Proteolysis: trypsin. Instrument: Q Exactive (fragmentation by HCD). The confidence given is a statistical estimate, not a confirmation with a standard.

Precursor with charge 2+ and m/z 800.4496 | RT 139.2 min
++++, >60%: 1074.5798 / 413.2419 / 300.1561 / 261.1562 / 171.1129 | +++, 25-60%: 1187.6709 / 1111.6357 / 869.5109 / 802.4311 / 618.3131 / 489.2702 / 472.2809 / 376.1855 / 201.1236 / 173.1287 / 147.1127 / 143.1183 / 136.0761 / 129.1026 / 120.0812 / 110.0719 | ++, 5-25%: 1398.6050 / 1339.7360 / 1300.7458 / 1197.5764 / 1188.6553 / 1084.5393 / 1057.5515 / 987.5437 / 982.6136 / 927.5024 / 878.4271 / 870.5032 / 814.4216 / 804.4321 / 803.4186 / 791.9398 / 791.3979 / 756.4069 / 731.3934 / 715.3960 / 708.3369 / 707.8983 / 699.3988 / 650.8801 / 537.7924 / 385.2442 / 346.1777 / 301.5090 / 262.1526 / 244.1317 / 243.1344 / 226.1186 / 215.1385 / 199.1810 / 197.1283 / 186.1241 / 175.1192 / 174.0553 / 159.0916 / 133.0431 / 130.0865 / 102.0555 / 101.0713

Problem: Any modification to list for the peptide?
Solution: Yes, it bears carbamidomethylation on K7.

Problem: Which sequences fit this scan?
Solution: GLELISK(cam)AIEIDNK
P(correct): 90%

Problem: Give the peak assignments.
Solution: y1 = 147.1127, y2 = 261.1562, y3 = 376.1855, y4 = 489.2702, y5 = 618.3131, y6 = 731.3934, y7 = 802.4311, y8 = 987.5437, y9 = 1074.5798, y9++ = 537.7924, y10 = 1187.6709, y11 = 1300.7458, y11++ = 650.8801, y12++ = 715.3960, b2 = 171.1129, b3 = 300.1561, b4 = 413.2419, b8 = 869.5109, b10 = 1111.6357, b12 = 1339.7360, y1-H2O = 129.1026, y1-NH3 = 130.0865, y2-NH3 = 244.1317, y9-NH3 = 1057.5515, a2 = 143.1183, a4 = 385.2442, precursor-NH3++ = 791.9398, int. IS-CO = 173.1287, int. IS = 201.1236, int. LE-CO = 215.1385, int. LE = 243.1344, immonium E = 102.0555